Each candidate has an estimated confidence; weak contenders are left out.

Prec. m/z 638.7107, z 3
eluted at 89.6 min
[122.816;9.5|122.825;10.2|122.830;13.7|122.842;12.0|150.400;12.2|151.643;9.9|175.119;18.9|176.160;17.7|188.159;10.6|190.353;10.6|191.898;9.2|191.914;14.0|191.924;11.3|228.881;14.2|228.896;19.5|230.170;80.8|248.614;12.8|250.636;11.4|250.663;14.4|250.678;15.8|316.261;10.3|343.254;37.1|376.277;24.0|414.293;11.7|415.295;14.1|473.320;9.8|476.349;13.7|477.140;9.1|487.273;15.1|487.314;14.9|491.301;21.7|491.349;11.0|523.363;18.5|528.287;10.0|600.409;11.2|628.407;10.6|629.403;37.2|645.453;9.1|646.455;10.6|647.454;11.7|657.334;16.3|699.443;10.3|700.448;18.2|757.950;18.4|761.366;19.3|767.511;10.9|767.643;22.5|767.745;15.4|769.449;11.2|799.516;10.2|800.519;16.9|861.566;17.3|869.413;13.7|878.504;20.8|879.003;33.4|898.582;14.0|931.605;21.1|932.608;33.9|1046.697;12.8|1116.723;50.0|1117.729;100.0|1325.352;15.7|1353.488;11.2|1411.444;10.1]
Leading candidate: (tmt)-FIVVK(tmt)PDEQPQR
ID confidence: 90%
Not ruled out: n/a
Modified residues: a TMT 6/10/11-plex tag on the N-terminus and a TMT 6/10/11-plex tag on K5
Chemical formula: C82[13C]8H146N20[15N]2O23
Matched intensity: 19%
Bond coverage: 6 of 11
Measured neutral mass: 1913.110 Da
Matched peaks: 175.119 [y1+], 528.287 [y4+], 657.334 [y5+], 869.413 [y7+], 769.449 [y11++], 523.363 [b5++], 629.403 [b7++], 757.950 [b9++], 230.170 [whole tag]

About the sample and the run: The material is from Lacticaseibacillus rhamnosus. Protease used: trypsin. Frag. method: HCD.